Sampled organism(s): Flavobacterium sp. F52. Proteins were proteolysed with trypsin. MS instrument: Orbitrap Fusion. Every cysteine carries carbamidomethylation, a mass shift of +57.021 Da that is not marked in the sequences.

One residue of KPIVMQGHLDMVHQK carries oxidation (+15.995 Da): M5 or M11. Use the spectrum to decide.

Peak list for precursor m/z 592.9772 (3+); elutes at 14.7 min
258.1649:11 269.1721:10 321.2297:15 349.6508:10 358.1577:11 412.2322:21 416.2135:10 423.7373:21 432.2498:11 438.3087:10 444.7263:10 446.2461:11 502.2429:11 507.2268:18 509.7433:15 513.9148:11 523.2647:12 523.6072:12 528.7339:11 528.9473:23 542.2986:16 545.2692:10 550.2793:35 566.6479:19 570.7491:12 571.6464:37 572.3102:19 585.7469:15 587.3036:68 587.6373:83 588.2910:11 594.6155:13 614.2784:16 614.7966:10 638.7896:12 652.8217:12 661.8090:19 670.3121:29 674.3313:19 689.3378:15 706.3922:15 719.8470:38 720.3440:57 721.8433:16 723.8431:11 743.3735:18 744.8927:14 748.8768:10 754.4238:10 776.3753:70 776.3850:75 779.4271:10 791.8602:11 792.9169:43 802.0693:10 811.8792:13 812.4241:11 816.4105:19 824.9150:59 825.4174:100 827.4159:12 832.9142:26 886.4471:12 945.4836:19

M11 fits b8^2 at 446.2461, b7 at 754.4238 and y7 at 886.4471; the alternative, M5, fails to. The peptide is KPIVMQGHLDM[Oxidation]VHQK; the site is M11.

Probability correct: 99%
Marked peaks: 412.23 -> y3; 886.45 -> y7; 670.31 -> y11^2; 719.85 -> y12^2; 776.39 -> y13^2; 824.92 -> y14^2; 550.28 -> y14^3; 438.31 -> b4; 754.42 -> b7; 446.25 -> b8^2; 661.81 -> y11-NH3^2; 792.92 -> y14-CH4SO^2; 816.41 -> y14-NH3^2; 321.23 -> b3-H2O; 743.37 -> b13-NH3^2; 571.65 -> parent-CH4SO^3; 587.30 -> parent-NH3^3; 587.64 -> parent-NH3^3 iso1; 720.34 -> y12^2 iso1; 825.42 -> y14^2 iso1